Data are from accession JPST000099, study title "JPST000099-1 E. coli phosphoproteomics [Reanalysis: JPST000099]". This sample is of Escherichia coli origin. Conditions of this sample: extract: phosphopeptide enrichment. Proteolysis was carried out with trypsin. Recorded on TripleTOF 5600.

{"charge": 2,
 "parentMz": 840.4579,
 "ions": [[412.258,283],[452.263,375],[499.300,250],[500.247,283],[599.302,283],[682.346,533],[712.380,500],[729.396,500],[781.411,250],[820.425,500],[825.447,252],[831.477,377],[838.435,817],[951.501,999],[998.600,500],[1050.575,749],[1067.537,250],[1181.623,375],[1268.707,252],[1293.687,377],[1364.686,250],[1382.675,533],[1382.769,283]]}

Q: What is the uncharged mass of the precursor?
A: 1678.901 Da, which is the difference m/z − 1.00728 multiplied by 2.

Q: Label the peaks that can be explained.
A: 951.501 is y9 | 838.435 is y8 | 1050.575 is y10 | 682.346 is y6 | 1382.675 is y13 | 712.380 is b7-NH3 | 729.396 is b7 | 820.425 is y8-H2O | 1181.623 is y11 | 412.258 is b4 | 825.447 is b8-NH3 | 781.411 is y7 | 1364.686 is y13-H2O

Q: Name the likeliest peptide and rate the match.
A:
1. ALLNSMVIGVTEGFTK - near certain

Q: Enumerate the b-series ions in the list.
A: b4 and b7.